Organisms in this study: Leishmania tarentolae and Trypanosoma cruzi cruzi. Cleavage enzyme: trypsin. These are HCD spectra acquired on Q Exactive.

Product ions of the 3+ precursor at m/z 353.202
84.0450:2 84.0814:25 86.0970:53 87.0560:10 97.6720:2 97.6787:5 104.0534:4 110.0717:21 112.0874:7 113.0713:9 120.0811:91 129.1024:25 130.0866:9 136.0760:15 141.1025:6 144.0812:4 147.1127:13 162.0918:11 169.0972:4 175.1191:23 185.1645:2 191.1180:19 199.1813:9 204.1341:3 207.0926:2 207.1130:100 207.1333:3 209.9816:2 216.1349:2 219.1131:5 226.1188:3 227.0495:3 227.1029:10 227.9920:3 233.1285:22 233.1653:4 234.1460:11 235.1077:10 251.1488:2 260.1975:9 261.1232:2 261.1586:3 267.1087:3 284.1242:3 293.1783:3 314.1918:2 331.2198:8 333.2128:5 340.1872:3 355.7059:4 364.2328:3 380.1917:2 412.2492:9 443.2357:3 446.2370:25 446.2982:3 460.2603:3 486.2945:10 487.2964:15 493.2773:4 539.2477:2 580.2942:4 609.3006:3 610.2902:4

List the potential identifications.
SFLLHERR
Assignment confidence: 0.98

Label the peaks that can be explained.
E-H2O immonium 84.0450 | L/I immonium 86.0970 | H immonium 110.0717 | R-NH3 immonium 112.0874 | F immonium 120.0811 | y1+ 175.1191 | a2+ 207.1130 | internal-FL-CO 233.1653 | b2+ 235.1077 | internal-LH 251.1488 | internal-FL 261.1586 | internal-HE 267.1087 | y2-NH3+ 314.1918 | y2+ 331.2198 | y5++ 355.7059 | internal-LLH 364.2328 | internal-LHE 380.1917 | y6++ 412.2492 | y3-NH3+ 443.2357 | y3+ 460.2603 | internal-LLHE 493.2773 | y4-NH3+ 580.2942

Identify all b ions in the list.
b2.